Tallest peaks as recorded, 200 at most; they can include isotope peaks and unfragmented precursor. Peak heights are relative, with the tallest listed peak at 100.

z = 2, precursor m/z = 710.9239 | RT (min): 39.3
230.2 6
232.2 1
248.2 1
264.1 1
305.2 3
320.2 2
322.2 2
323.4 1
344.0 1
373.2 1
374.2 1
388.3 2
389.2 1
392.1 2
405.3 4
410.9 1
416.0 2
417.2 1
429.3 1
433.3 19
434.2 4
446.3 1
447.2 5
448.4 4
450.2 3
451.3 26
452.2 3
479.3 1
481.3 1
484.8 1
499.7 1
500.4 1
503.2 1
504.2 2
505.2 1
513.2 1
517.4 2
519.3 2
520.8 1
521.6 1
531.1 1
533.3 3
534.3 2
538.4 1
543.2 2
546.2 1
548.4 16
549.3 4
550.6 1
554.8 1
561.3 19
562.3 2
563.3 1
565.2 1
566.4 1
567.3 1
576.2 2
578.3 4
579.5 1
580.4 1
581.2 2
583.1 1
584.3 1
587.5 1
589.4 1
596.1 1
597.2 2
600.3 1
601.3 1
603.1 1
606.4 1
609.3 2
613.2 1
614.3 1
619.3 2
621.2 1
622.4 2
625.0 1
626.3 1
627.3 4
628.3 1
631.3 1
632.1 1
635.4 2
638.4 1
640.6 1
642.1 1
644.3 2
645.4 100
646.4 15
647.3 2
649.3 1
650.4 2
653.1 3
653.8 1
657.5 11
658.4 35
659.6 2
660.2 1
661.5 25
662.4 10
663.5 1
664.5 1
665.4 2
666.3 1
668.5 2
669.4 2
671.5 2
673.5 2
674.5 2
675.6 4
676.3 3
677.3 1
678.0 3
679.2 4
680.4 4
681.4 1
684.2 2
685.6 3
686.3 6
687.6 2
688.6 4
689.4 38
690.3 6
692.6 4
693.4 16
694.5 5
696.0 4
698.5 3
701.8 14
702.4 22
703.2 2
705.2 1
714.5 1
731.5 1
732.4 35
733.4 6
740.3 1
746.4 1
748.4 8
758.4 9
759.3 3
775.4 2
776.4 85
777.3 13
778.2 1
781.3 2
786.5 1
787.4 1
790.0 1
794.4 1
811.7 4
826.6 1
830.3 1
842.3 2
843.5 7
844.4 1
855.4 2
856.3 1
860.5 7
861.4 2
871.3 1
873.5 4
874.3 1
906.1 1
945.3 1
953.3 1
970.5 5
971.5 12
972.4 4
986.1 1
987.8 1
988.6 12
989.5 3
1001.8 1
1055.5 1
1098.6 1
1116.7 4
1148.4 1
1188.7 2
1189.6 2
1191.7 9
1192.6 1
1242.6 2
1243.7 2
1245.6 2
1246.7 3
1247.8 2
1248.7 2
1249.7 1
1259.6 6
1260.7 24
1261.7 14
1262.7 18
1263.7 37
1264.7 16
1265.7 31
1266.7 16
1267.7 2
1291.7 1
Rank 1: [TMTpro]-QQQSPPK[TMTpro], probability 99%
Formula: C50[13C]14H107N13[15N]4O18
Monoisotopic mass: 1419.8331 Da
Mass error: +0.1 ppm
Bond coverage: 6 of 6
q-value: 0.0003
Protein: Probable helicase with zinc finger domain (HELZ, P42694)
Residues whose order the peaks leave open: none
What each peak is: a1 (405.3), b1 or y1-18 (433.3), y1 (451.3), y1 iso1 (452.2), a2 (533.3), b2-18 (543.2), y2 (548.4), y2 iso1 (549.3), b2 (561.3), b2 iso1 (562.3), y3 (645.4), y3 iso1 (646.4), b3-18 (671.5), b3 (689.4), b3 iso1 (690.3), parent-18(2+) (701.8), y4 (732.4), y4 iso1 (733.4), a4 (748.4), b4-18 (758.4), b4 (776.4), b4 iso1 (777.3), y5-17 (843.5), y5-17 iso1 (844.4), y5 (860.5), y5 iso1 (861.4), b5 (873.5), b5 iso1 (874.3), b6 (970.5), y6-17 (971.5), y6-17 iso1 (972.4), y6 (988.6), y6 iso1 (989.5)

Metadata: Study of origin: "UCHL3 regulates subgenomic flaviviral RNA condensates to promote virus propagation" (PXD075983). Taxon: Homo sapiens. Proteins were digested with trypsin. Run on Q Exactive HF, fragmented with CID. Low-resolution MS/MS; allow 0.5 m/z on fragment masses.